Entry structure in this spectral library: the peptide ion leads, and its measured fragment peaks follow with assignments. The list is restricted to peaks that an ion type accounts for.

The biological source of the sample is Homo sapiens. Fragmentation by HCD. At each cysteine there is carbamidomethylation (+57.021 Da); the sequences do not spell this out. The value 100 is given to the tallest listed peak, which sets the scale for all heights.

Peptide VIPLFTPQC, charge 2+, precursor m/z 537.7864
101.071 10 immonium Q
120.081 4 immonium F
133.043 19 immonium C(cam)
179.049 100 y1
183.149 25 internal-IP-CO
185.165 68 a2
198.124 5 internal-PQ-CO
199.108 4 internal-TP
211.144 44 internal-IP
213.160 22 b2
226.119 44 internal-PQ
249.123 4 internal-FT
289.096 12 y2-H2O
290.080 20 y2-NH3
307.107 11 y2
310.212 5 b3
327.167 4 internal-TPQ
358.212 37 internal-PLF
387.133 33 y3-NH3
404.160 89 y3
459.260 47 internal-PLFT
505.207 30 y4
556.313 6 internal-PLFTP
684.371 11 internal-PLFTPQ
844.400 4 y7-H2O
862.412 11 y7
Match probability: 0.99